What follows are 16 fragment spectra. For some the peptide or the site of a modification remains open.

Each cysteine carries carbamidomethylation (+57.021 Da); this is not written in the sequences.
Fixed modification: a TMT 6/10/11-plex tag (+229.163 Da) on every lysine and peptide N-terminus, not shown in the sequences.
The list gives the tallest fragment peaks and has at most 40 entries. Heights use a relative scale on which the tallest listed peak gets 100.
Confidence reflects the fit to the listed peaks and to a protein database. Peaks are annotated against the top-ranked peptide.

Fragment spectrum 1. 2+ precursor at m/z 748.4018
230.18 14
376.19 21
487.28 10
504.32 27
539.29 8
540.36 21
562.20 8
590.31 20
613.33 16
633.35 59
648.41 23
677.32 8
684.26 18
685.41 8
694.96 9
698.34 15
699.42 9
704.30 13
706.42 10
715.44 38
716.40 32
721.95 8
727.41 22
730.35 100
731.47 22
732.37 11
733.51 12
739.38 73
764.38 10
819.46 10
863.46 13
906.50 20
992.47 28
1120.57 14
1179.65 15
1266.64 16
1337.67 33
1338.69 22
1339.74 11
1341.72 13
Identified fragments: [(376.19, "y1"), (504.32, "y2"), (633.35, "y3"), (819.46, "y5"), (906.50, "y6"), (1179.65, "y9"), (590.31, "b4"), (677.32, "b5"), (764.38, "b6"), (863.46, "b7"), (992.47, "b8"), (1120.57, "b9"), (487.28, "y2-NH3"), (715.44, "y4-NH3"), (562.20, "a4"), (739.38, "precursor-H2O(2+)")]
Best hit: SGSESSVEQK
Assignment confidence: 0.99
Monoisotopic mass: 1494.7931 Da; Precursor error: -2.7 ppm; Observed mass: 1494.789 Da

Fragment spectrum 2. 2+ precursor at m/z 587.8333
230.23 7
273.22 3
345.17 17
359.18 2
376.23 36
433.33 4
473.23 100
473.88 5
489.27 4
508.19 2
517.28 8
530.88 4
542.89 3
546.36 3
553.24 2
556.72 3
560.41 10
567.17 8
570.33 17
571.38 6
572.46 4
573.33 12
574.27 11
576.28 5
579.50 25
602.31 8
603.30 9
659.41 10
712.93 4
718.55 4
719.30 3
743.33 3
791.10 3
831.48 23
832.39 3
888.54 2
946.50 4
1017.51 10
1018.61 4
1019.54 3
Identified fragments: [(489.27, "y4"), (602.31, "y5"), (359.18, "y6(2+)"), (345.17, "b1"), (573.33, "b3")]
Best hit: DIDINSIR
Assignment confidence: 0.85
Monoisotopic mass: 1173.6556 Da; Precursor error: -3.1 ppm; Observed mass: 1173.652 Da

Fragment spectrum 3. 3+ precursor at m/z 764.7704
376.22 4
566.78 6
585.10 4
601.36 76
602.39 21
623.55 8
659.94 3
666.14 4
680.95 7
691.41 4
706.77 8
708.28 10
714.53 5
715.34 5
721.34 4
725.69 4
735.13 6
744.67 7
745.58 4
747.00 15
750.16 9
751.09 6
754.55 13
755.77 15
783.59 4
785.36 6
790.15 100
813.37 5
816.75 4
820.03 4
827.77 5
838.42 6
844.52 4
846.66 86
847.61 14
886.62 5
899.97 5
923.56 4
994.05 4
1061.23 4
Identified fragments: [(376.22, "y1"), (601.36, "y3"), (714.53, "y4"), (785.36, "y5"), (566.78, "b10(2+)"), (623.55, "b11(2+)"), (680.95, "b12(2+)"), (754.55, "b13(2+)"), (790.15, "b14(2+)"), (846.66, "b15(2+)"), (602.39, "y3 iso1")]
Best hit: AALAGGTTM[+15.9949]IIDFAIPQK
Assignment confidence: 0.60
Observed mass: 2291.289 Da

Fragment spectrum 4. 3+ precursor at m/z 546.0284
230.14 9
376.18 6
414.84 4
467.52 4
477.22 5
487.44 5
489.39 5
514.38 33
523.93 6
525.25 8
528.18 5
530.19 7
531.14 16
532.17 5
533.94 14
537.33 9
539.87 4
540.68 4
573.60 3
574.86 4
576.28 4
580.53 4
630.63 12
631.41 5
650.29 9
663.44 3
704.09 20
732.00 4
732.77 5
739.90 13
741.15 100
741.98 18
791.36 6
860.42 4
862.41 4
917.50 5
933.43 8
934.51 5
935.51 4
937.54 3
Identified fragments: [(376.18, "y1"), (477.22, "y2"), (576.28, "y3"), (467.52, "y4(2+)"), (523.93, "y5(2+)"), (573.60, "y6(2+)"), (630.63, "y7(2+)"), (531.14, "b5(2+)"), (580.53, "b6(2+)")]
Best hit: FNVLKVTK
Assignment confidence: 0.99
Monoisotopic mass: 1635.0692 Da; Precursor error: -3.6 ppm; Observed mass: 1635.063 Da

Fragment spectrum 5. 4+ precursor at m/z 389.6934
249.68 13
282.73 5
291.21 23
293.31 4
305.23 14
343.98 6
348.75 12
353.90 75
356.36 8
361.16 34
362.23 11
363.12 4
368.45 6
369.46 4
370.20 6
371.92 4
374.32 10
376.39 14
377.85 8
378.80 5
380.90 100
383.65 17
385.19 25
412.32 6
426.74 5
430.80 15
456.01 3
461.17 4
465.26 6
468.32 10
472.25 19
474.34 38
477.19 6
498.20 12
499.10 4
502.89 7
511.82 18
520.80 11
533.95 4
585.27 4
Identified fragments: [(361.16, "y2"), (498.20, "y3"), (249.68, "y3(2+)"), (585.27, "y4"), (430.80, "y7(2+)"), (474.34, "y8(2+)"), (472.25, "b2"), (305.23, "b3(2+)"), (348.75, "b4(2+)"), (520.80, "b8-H2O(2+)"), (385.19, "precursor-H2O(4+)"), (362.23, "y2 iso1"), (499.10, "y3 iso1")]
Best hit: NQHSSSTSHWR
Assignment confidence: 0.99
Monoisotopic mass: 1554.7490 Da; Precursor error: -2.9 ppm; Observed mass: 1554.744 Da

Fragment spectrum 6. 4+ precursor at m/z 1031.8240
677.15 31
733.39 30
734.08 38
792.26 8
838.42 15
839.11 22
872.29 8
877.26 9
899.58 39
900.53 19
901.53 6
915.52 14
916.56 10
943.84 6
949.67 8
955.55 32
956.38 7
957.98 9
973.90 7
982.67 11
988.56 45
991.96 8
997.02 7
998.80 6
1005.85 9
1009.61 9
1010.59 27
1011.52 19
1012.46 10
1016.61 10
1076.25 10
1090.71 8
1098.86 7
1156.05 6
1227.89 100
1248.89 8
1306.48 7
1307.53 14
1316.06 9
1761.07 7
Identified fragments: [(899.58, "y6"), (998.80, "y15(2+)"), (677.15, "b9(2+)"), (733.39, "b10(2+)"), (838.42, "b12(2+)"), (1307.53, "b20(2+)"), (1009.61, "y7-H2O"), (1010.59, "y7-NH3"), (1248.89, "b19-H2O(2+)"), (915.52, "a5"), (900.53, "y6 iso1"), (1011.52, "y7-NH3 iso1")]
Best hit: KGSPDQPLALPLPEQVQEQVQEQVQPKPLES
Assignment confidence: 0.60
Observed mass: 4123.267 Da

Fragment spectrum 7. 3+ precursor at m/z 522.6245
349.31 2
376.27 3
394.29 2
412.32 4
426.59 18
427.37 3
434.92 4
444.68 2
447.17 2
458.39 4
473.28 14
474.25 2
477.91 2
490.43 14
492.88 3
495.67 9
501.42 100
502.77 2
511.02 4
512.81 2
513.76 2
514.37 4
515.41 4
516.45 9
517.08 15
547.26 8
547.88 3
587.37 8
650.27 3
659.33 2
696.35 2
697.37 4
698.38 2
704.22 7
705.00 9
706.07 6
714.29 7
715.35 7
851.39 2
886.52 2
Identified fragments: [(376.27, "y1"), (473.28, "y2"), (587.37, "y3"), (495.67, "y6(2+)"), (714.29, "b4"), (851.39, "b5"), (490.43, "b6(2+)"), (547.26, "b7(2+)"), (696.35, "b4-H2O"), (426.59, "y5(2+) or b5(2+)"), (474.25, "y2 iso1")]
Best hit: M[+15.9949]ISHHQNPK
Assignment confidence: 0.99
Monoisotopic mass: 1564.8550 Da; Precursor error: -2.1 ppm; Observed mass: 1564.852 Da

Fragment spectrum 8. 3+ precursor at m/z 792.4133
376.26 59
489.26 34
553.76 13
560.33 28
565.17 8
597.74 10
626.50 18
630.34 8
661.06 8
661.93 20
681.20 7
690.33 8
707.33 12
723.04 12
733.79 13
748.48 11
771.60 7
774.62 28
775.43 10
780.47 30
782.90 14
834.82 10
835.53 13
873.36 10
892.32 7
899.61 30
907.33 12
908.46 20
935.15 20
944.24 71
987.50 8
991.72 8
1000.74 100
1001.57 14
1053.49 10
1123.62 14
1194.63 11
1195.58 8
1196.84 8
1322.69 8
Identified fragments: [(376.26, "y1"), (489.26, "y2"), (560.33, "y3"), (707.33, "y4"), (1053.49, "y8"), (907.33, "b6"), (1123.62, "b8"), (1194.63, "b9"), (597.74, "b9(2+)"), (626.50, "b10(2+)"), (1322.69, "b11"), (661.93, "b11(2+)"), (733.79, "b13(2+)"), (834.82, "b15(2+)"), (908.46, "b16(2+)"), (944.24, "b17(2+)"), (1000.74, "b18(2+)"), (892.32, "y6-NH3"), (553.76, "y9-H2O(2+)"), (681.20, "b12-H2O(2+)"), (899.61, "b16-H2O(2+)"), (935.15, "b17-H2O(2+)"), (991.72, "b18-H2O(2+)"), (1195.58, "b9 iso1")]
Best hit: LGSFCLSEAGAGSDSFALK
Assignment confidence: 0.90
Monoisotopic mass: 2374.2244 Da; Precursor error: -2.7 ppm; Observed mass: 2374.218 Da

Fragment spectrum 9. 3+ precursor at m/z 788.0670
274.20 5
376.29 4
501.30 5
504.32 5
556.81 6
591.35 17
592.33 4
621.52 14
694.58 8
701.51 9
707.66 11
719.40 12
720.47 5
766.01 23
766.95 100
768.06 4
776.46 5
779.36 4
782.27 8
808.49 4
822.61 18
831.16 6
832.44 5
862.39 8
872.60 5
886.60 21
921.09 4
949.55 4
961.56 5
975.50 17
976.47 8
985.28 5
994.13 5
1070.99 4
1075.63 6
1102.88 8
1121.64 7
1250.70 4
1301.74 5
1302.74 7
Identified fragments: [(376.29, "y1"), (504.32, "y2"), (591.35, "y3"), (719.40, "y4"), (832.44, "y5"), (961.56, "y6"), (1121.64, "y7"), (1250.70, "y8"), (694.58, "y9(2+)"), (862.39, "b5"), (975.50, "b6"), (556.81, "b7(2+)"), (621.52, "b8(2+)"), (701.51, "b9(2+)"), (766.01, "b10(2+)"), (822.61, "b11(2+)"), (886.60, "b12(2+)"), (994.13, "b14(2+)"), (921.09, "b13-H2O(2+)"), (592.33, "y3 iso1"), (720.47, "y4 iso1"), (976.47, "b6 iso1")]
Best hit: VCEMLLHECELQSQK
Assignment confidence: 0.99
Monoisotopic mass: 2361.1897 Da; Precursor error: -4.4 ppm; Observed mass: 2361.179 Da

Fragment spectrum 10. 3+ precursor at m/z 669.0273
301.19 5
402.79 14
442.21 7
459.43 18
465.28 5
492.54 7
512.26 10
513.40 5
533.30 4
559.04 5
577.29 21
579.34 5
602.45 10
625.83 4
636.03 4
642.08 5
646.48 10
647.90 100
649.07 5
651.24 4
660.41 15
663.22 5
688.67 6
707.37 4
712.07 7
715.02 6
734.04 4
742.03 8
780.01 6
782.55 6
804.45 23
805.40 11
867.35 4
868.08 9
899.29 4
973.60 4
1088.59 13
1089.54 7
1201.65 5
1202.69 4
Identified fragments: [(442.21, "y4"), (579.34, "y5"), (707.37, "y6"), (804.45, "y7"), (402.79, "y7(2+)"), (459.43, "y8(2+)"), (715.02, "y13(2+)"), (577.29, "b3"), (973.60, "b7"), (1088.59, "b8"), (1201.65, "b9"), (782.55, "b12(2+)"), (646.48, "a4"), (805.40, "y7 iso1"), (1089.54, "b8 iso1"), (1202.69, "b9 iso1")]
Best hit: M[+15.9949]TVPGLEDLPQHGLPR
Assignment confidence: 0.99
Monoisotopic mass: 2004.0665 Da; Precursor error: -3.2 ppm; Observed mass: 2004.060 Da

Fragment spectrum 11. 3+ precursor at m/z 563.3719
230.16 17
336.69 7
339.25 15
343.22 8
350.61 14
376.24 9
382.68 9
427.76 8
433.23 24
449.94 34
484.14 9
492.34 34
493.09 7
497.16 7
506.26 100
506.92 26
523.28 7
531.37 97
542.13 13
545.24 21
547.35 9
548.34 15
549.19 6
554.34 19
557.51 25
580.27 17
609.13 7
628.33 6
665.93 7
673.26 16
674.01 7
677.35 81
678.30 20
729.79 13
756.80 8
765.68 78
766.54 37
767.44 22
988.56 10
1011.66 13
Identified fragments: [(376.24, "y1"), (433.23, "y2"), (580.27, "y3"), (677.35, "y4"), (339.25, "y4(2+)"), (988.56, "y7"), (673.26, "y8(2+)"), (343.22, "b1"), (350.61, "b2(2+)"), (449.94, "b4(2+)"), (1011.66, "b5"), (506.26, "b5(2+)"), (628.33, "b7(2+)"), (557.51, "precursor-H2O(3+)"), (678.30, "y4 iso1")]
Best hit: IKPTLPFGK
Assignment confidence: 0.99
Monoisotopic mass: 1687.1005 Da; Precursor error: -3.9 ppm; Observed mass: 1687.094 Da

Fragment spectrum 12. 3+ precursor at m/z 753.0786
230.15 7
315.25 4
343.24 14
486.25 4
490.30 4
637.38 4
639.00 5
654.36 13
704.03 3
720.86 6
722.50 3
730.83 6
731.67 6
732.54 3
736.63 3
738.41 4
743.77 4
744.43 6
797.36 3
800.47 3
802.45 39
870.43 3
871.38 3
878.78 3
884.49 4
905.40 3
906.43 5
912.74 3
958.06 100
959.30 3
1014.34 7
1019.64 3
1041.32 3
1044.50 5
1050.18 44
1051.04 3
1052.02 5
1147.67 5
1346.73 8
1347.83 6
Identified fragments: [(490.30, "y3"), (637.38, "y4"), (797.36, "y5"), (1044.50, "y7"), (802.45, "y10(2+)"), (958.06, "y13(2+)"), (343.24, "b1"), (654.36, "b4"), (730.83, "b9(2+)"), (884.49, "b11(2+)"), (315.25, "a1")]
Best hit: LPVDKTTSCCFGGK
Assignment confidence: 0.99
Monoisotopic mass: 2256.2215 Da; Precursor error: -3.3 ppm; Observed mass: 2256.214 Da

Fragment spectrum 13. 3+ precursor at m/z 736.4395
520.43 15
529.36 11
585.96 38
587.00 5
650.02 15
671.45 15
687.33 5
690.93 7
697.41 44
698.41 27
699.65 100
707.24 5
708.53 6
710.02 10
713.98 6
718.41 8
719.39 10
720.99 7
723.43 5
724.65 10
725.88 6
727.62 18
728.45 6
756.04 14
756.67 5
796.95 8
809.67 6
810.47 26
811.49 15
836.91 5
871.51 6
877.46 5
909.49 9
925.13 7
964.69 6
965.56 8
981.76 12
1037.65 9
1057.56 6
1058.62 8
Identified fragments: [(697.41, "y6"), (810.47, "y7"), (909.49, "y8"), (1037.65, "y9"), (719.39, "y12(2+)"), (871.51, "b6"), (1057.56, "b7"), (529.36, "b7(2+)"), (585.96, "b8(2+)"), (650.02, "b9(2+)"), (699.65, "b10(2+)"), (756.04, "b11(2+)"), (925.13, "b14(2+)"), (981.76, "b15(2+)"), (811.49, "y7 iso1")]
Best hit: AIQIDTWLQVIPQLIAR
Assignment confidence: 0.90
Monoisotopic mass: 2206.3041 Da; Precursor error: -3.3 ppm; Observed mass: 2206.297 Da

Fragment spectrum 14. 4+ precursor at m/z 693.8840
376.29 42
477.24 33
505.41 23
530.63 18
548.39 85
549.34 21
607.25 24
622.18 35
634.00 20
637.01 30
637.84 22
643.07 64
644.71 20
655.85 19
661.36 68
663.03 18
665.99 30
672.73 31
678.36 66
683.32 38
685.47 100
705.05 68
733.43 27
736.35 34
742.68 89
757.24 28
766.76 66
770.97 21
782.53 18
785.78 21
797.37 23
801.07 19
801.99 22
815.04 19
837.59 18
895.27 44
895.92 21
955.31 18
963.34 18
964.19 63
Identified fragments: [(376.29, "y1"), (477.24, "y2"), (548.39, "y3"), (661.36, "y4"), (757.24, "y10(2+)"), (801.07, "y11(2+)"), (683.32, "b5"), (782.53, "b6"), (895.27, "b14(2+)"), (963.34, "b15(2+)"), (742.68, "b17(3+)"), (505.41, "y10(3+) or b8(2+)"), (549.34, "y3 iso1")]
Best hit: VAGLLVLNYSHDYNHWLATK
Assignment confidence: 0.99
Monoisotopic mass: 2771.5165 Da; Precursor error: -3.4 ppm; Observed mass: 2771.507 Da

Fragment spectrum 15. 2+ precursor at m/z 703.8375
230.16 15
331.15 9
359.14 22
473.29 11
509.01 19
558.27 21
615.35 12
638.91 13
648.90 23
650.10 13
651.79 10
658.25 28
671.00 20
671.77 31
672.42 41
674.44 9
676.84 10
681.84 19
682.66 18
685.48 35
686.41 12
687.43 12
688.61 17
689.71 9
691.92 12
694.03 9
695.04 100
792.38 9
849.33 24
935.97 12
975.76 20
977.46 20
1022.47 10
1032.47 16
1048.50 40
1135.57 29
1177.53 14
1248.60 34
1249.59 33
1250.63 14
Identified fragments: [(792.38, "y6"), (849.33, "y7"), (977.46, "y8"), (1048.50, "y9"), (359.14, "b1"), (558.27, "b3"), (615.35, "b4"), (1022.47, "b7"), (1135.57, "b8"), (331.15, "a1"), (695.04, "precursor-H2O(2+)")]
Best hit: EAQGSCCLPR
Assignment confidence: 0.99
Monoisotopic mass: 1405.6645 Da; Precursor error: -2.9 ppm; Observed mass: 1405.660 Da

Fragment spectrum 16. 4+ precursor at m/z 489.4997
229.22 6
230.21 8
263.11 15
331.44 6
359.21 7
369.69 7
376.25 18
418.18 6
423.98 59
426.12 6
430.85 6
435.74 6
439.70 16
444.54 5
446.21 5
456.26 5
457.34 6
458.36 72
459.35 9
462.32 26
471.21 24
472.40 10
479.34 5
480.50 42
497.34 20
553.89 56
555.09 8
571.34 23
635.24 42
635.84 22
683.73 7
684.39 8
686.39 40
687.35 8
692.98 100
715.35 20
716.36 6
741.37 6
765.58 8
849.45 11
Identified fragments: [(426.12, "y3"), (741.37, "y6"), (439.70, "y7(2+)"), (497.34, "y8(2+)"), (553.89, "y9(2+)"), (635.24, "y10(2+)"), (423.98, "y10(3+)"), (692.98, "y11(2+)"), (462.32, "y11(3+)"), (359.21, "b1"), (458.36, "b2"), (571.34, "b3"), (686.39, "b4"), (849.45, "b5"), (765.58, "b11(2+)"), (430.85, "y7-H2O(2+)"), (459.35, "b2 iso1"), (687.35, "b4 iso1")]
Best hit: EVLDYIDHSVENHR
Assignment confidence: 0.99
Monoisotopic mass: 1953.9747 Da; Precursor error: -2.6 ppm; Observed mass: 1953.970 Da

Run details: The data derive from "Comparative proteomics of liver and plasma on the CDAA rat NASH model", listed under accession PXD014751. The sample analysed here came from Rattus norvegicus. Sample conditions: strain: Han Wistar (RjHan:WI); time: 12 weeks on diet; diet: CDAA and CSAA animals mixed in one TMT plex. The sample was digested using trypsin. Instrument and fragmentation method: Orbitrap Fusion Lumos, CID. Expect fragment mass errors of up to 0.5 m/z.